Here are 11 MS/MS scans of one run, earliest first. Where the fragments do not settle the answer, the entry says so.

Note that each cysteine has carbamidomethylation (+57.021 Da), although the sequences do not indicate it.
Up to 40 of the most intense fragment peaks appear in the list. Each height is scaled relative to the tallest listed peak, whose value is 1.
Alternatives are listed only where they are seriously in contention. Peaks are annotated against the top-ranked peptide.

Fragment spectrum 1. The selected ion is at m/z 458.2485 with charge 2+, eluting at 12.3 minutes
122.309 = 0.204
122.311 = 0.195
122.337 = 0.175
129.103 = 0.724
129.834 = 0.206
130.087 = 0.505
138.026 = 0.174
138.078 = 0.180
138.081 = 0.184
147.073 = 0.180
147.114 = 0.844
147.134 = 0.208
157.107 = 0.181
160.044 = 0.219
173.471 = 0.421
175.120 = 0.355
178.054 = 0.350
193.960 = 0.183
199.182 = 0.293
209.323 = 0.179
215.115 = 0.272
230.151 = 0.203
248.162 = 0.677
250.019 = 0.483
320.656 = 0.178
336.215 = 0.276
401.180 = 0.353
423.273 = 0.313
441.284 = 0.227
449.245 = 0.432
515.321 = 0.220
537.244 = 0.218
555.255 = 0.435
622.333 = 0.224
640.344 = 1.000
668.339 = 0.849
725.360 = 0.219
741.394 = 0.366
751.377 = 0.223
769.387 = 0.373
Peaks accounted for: 129.103 = y_1-H2O | 130.087 = y_1-NH3 | 147.114 = y_1 | 230.151 = y_2-H2O | 248.162 = y_2 | 336.215 = y_6 2+ | 401.180 = b_3 | 449.245 = precursor-H2O 2+ | 515.321 = y_5 | 537.244 = b_5-H2O | 555.255 = b_5 | 640.344 = a_6 | 668.339 = b_6 | 741.394 = a_7 | 751.377 = b_7-H2O | 769.387 = b_7
Call: EDRPGITK, 80%; else other, 20%

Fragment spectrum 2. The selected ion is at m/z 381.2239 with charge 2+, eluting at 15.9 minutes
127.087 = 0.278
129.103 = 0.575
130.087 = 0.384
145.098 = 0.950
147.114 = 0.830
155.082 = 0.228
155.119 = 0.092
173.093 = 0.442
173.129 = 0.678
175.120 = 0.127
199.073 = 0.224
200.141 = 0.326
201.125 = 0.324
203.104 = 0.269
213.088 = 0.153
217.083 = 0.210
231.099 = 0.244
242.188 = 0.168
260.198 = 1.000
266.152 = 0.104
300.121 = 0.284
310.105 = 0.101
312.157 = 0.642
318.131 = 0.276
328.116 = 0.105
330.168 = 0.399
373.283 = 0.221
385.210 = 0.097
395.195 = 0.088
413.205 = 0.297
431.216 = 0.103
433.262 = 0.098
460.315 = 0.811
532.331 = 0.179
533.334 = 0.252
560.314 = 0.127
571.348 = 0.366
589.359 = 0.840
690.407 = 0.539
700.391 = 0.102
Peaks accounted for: 129.103 = y_1-H2O | 130.087 = y_1-NH3 | 145.098 = a_2 | 147.114 = y_1 | 155.082 = b_2-H2O | 173.093 = b_2 | 173.129 = int(SL-CO) | 199.073 = int(ES-H2O) | 201.125 = int(SL) | 203.104 = int(TE-CO) | 213.088 = int(TE-H2O) | 217.083 = int(ES) | 231.099 = int(TE) | 242.188 = y_2-H2O | 260.198 = y_2 | 300.121 = int(TES-H2O) | 312.157 = int(ESL-H2O) | 318.131 = int(TES) | 330.168 = int(ESL) | 373.283 = y_3 | 431.216 = int(TESL) | 460.315 = y_4 | 571.348 = y_5-H2O | 589.359 = y_5 | 690.407 = y_6
Call: ATESLLK, 95%
Modified residues: none
Mass error: +0.2 ppm
Order not fixed by the main ion series: none

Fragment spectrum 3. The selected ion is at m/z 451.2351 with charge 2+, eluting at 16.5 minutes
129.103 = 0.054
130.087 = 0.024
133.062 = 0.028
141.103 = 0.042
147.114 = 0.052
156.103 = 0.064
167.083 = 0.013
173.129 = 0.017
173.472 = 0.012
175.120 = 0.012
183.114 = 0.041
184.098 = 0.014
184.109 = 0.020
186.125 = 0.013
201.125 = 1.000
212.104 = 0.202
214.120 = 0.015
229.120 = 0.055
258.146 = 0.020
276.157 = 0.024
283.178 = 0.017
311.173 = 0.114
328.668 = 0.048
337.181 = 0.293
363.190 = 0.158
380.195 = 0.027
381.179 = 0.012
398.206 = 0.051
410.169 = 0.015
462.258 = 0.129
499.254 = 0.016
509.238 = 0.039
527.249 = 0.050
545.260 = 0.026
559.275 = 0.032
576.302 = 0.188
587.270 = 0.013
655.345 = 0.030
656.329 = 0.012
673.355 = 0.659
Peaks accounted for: 129.103 = y_1-H2O | 130.087 = y_1-NH3 | 147.114 = y_1 | 184.109 = int(PN-CO) | 186.125 = int(NV-CO) | 201.125 = a_2 | 212.104 = int(PN) | 214.120 = int(NV) | 229.120 = b_2 | 258.146 = y_2-H2O | 276.157 = y_2 | 311.173 = int(PNV) | 328.668 = y_6-NH3 2+ | 337.181 = y_6 2+ | 363.190 = y_3 | 398.206 = int(PNVS) | 462.258 = y_4 | 527.249 = int(PNVSE) | 559.275 = y_5-NH3 | 576.302 = y_5 | 655.345 = y_6-H2O | 656.329 = y_6-NH3 | 673.355 = y_6
Call: DIPNVSEK, 95%
Modified residues: none
Mass error: +0.4 ppm
Order not fixed by the main ion series: D1-I2

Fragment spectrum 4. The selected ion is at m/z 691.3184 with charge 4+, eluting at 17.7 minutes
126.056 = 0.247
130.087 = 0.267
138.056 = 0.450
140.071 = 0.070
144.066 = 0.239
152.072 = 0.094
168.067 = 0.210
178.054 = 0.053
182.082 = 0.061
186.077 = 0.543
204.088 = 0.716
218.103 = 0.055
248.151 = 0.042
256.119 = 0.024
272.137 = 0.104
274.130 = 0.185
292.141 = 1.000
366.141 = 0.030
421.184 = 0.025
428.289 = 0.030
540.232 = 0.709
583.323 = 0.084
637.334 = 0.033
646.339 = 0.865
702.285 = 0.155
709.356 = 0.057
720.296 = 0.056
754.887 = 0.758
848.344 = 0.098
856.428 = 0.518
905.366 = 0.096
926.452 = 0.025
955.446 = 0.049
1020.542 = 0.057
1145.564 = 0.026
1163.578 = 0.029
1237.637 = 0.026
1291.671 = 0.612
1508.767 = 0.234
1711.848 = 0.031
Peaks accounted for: none
Call: no reliable match

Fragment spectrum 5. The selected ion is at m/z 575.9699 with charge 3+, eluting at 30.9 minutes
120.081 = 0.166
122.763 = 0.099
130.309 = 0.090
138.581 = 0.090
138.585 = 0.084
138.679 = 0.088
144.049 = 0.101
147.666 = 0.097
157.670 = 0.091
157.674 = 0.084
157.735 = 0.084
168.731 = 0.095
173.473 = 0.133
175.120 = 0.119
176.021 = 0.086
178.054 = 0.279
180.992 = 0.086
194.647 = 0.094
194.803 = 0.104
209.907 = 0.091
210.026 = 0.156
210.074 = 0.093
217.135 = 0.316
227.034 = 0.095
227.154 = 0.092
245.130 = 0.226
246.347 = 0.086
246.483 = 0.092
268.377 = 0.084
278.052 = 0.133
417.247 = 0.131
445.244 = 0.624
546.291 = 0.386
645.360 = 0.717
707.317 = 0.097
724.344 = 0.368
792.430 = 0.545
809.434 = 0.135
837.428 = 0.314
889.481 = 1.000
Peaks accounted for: 120.081 = imm. F | 175.120 = y_1 | 217.135 = int(PF-CO) | 245.130 = int(PF) | 417.247 = y_3 | 445.244 = y_7 2+ | 546.291 = y_4 | 645.360 = y_5 | 707.317 = b_7-NH3 | 724.344 = b_7 | 792.430 = y_6 | 809.434 = a_8 | 837.428 = b_8 | 889.481 = y_7
Call: KNYGFGGIPFVEIER, 99%
Modified residues: none
Mass error: -0.4 ppm
Order not fixed by the main ion series: K1-G7, I13-E14

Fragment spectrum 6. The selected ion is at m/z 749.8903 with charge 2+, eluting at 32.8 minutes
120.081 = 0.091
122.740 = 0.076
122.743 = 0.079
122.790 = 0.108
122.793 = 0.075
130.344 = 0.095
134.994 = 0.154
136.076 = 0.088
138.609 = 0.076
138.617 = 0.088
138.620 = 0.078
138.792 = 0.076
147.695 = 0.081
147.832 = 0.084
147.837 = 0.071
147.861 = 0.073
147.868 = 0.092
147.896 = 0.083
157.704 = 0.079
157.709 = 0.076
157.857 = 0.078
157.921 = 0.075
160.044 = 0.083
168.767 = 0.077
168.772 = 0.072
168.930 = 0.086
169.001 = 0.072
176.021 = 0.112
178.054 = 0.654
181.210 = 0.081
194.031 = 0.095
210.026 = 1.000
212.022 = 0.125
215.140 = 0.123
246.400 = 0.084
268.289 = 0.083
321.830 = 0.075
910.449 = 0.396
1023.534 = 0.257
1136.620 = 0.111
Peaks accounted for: none
Call: not identified

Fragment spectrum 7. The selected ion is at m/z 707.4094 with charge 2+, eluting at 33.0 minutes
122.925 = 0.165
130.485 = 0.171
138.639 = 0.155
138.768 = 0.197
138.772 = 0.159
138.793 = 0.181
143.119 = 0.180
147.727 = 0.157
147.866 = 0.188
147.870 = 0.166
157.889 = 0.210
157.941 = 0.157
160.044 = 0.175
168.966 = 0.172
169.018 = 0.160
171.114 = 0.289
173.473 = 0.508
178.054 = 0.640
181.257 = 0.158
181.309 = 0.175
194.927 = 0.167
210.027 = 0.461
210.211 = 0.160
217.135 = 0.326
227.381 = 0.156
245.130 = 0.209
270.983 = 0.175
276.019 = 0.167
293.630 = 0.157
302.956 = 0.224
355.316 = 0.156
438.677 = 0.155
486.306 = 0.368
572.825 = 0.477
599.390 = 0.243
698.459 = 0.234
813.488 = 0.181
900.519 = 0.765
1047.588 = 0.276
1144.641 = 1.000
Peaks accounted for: none
Call: not identified

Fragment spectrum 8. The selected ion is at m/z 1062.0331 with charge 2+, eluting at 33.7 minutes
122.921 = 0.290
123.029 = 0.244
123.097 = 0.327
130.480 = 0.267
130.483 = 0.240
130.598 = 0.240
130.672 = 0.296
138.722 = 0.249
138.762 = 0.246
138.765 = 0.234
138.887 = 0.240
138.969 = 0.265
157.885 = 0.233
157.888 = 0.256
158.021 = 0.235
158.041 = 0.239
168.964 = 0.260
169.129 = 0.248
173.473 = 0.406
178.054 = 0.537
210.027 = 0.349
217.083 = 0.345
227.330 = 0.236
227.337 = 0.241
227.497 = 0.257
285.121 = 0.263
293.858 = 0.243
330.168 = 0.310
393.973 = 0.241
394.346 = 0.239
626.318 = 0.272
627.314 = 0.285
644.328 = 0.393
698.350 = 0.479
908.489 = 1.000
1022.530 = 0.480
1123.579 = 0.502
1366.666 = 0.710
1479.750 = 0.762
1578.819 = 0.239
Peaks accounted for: none
Call: no peptide assigned

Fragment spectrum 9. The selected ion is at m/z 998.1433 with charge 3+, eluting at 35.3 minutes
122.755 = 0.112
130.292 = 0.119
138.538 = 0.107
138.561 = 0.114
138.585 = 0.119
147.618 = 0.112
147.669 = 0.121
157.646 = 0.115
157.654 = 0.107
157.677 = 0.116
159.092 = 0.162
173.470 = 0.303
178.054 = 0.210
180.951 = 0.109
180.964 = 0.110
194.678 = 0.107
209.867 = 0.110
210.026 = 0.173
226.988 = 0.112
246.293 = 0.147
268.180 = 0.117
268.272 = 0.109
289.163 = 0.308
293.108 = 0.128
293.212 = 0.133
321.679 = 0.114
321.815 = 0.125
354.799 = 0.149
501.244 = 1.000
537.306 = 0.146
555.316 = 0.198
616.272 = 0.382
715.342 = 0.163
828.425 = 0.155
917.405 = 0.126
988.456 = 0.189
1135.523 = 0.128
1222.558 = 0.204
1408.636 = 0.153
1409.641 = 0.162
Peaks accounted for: 159.092 = imm. W | 289.163 = y_2 | 501.244 = y_4 | 537.306 = b_6-H2O | 555.316 = b_6 | 616.272 = y_5 | 715.342 = y_6 | 828.425 = y_7 | 988.456 = y_8 | 1135.523 = y_9 | 1222.558 = y_10 | 1408.636 = y_11 | 1409.641 = y_11 iso1
Call: ITSPGVPDIYQGNEIWSFCLVDPDNR, 90%
Modified residues: only the fixed ones
Mass error: +0.3 ppm
Order not fixed by the main ion series: I1-V6, P7-I15, P23-D24, N25-R26

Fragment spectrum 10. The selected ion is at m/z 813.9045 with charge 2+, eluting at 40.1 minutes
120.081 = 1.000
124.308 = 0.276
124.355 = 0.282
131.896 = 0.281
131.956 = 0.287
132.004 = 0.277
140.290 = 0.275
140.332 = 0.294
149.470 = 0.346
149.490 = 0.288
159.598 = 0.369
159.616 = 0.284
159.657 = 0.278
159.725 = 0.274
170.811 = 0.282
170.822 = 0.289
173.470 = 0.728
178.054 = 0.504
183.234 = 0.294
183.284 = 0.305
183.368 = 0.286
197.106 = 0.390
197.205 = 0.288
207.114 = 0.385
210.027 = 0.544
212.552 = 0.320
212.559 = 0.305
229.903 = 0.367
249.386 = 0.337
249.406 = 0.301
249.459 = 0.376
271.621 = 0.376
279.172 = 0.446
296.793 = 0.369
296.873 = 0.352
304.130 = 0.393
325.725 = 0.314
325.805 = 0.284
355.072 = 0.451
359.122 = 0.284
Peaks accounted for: none
Call: unassigned

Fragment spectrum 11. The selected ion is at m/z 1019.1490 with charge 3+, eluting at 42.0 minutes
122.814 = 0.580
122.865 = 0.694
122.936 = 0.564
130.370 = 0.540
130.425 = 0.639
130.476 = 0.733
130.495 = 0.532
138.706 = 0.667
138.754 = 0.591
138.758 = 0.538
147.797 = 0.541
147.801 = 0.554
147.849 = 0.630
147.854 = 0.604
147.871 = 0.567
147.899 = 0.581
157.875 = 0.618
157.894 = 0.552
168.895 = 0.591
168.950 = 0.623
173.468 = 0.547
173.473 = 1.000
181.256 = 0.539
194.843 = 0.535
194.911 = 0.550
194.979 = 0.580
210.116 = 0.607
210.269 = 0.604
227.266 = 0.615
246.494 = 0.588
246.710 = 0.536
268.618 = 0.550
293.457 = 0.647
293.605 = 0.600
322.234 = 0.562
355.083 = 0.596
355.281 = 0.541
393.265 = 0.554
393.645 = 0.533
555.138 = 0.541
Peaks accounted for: none
Call: no reliable match

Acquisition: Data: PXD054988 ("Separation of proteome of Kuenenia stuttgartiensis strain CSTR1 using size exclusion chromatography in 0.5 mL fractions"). Taxonomy: Candidatus Kuenenia stuttgartensis. Cell extract of the anammox bacterium Kuenenia stuttgartiensis strain CSTR1 was separated by size exclusion chromatography into 0.5 mL fractions. Each fraction and the crude extract were analysed by shotgun proteomics to map protein elution profiles. Sample details: run type: fraction series; strain: CSTR1; material: cell extract; extract: size exclusion fraction F4 (0.5 mL); fraction: F4. Enzymatic digestion was performed using trypsin. Acquisition: HCD on Orbitrap Fusion.